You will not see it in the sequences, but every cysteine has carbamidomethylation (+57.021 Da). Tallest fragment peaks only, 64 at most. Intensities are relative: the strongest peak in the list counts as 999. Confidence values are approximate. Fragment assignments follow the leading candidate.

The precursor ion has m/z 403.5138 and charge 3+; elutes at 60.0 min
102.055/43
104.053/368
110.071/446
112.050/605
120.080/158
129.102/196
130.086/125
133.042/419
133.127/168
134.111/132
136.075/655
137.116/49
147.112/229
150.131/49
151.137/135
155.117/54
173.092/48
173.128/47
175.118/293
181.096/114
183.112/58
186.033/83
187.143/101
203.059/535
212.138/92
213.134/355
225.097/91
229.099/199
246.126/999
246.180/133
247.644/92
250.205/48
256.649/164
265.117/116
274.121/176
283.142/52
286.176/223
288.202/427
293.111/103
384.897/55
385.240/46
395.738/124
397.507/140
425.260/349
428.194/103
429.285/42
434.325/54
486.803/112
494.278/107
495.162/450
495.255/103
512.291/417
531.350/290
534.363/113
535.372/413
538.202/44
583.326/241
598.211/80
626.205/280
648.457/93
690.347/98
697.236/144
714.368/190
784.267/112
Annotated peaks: {"102.055": "imm. E", "104.053": "imm. M", "110.071": "imm. H", "133.042": "imm. C(cam)", "136.075": "imm. Y", "175.118": "y1", "213.134": "y3^2", "225.097": "internal-SH", "247.644": "y4-18^2", "256.649": "y4^2", "265.117": "internal-YE-28", "288.202": "y2", "293.111": "internal-YE", "397.507": "p-18^3", "425.260": "y3", "494.278": "y4-18", "512.291": "y4", "583.326": "y5", "697.236": "b5", "714.368": "y6", "784.267": "b6"}
Putative peptide: [Acetyl]-CYEMASHLR
Match confidence: highly likely
Chemical formula: C50H77N15O16S2
Precursor mass error: +6.7 ppm
Intensity explained: 42%
Organism: Homo sapiens
Order not shown by the fragments: C1-E3

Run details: Taxonomy: Homo sapiens. Sample conditions: material: cultured cells; method: SILAC triplex (light, medium, heavy), Q Exactive HCD DDA; mixed cell types: embryonic stem cells, embryonic stem cell-derived MSC, bone marrow-derived MSC; extract: nuclear protein fraction; fraction: 11. For digestion, trypsin was used. How were the ions fragmented? By HCD.